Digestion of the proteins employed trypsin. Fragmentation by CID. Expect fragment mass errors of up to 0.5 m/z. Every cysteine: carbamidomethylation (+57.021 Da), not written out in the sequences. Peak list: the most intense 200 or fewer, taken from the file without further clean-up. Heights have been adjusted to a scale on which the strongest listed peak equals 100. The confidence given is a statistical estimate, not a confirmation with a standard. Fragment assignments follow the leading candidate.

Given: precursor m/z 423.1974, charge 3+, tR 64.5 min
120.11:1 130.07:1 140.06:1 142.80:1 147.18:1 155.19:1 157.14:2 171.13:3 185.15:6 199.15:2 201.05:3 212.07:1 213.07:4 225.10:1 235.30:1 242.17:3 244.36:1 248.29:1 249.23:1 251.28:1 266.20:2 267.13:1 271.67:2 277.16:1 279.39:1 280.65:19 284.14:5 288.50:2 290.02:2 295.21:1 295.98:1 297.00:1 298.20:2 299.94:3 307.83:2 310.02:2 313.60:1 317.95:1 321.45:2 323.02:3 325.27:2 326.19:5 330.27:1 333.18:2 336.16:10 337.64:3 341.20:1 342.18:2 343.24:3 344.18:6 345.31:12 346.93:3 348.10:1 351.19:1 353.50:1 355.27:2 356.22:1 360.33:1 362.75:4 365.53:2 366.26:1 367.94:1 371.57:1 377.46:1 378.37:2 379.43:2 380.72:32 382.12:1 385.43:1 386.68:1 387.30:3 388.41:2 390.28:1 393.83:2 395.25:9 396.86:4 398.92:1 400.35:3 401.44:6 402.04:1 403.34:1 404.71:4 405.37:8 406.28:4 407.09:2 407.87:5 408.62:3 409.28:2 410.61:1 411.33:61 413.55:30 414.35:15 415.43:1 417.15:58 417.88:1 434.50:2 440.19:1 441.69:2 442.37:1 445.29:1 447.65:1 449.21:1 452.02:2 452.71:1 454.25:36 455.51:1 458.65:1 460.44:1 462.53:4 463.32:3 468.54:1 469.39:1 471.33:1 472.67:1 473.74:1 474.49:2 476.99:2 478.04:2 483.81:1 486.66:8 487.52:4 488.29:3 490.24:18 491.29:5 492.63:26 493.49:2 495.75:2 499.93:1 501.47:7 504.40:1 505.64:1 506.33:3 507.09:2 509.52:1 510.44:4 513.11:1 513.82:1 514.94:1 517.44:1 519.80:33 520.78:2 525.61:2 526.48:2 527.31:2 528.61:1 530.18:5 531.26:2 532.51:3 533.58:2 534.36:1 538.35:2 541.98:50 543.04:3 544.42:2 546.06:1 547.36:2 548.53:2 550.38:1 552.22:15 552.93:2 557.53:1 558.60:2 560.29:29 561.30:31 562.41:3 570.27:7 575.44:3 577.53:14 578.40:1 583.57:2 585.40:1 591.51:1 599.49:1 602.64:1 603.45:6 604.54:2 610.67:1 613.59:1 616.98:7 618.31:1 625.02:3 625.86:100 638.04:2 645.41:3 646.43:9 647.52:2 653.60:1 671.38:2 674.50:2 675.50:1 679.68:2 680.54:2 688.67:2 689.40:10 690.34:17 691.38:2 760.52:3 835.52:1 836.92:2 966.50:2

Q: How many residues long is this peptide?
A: Residue count: 10.

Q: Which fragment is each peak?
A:
* 284.14 = y2 +HK
* 413.55 = y3 +E
* 560.29 = y4 +F
* 280.65 = y4++
* 689.40 = y5 +E
* 345.31 = y5++
* 760.52 = y6 +A
* 454.25 = y7++ +F
* 519.80 = y8++ +M
* 492.63 = b8++
* 561.30 = b9++ +H
* 395.25 = y3-H2O
* 336.16 = y5-H2O++
* 343.24 = b3-H2O
* 490.24 = b4-H2O
* 690.34 = b6-H2O
* 552.22 = b9-H2O++
* 380.72 = y6++ or y9+++
* 417.15 = p-H2O+++
* 691.38 = b6-H2O isotope

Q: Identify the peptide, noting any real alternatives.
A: QTMFAEFEHK, probability 0.99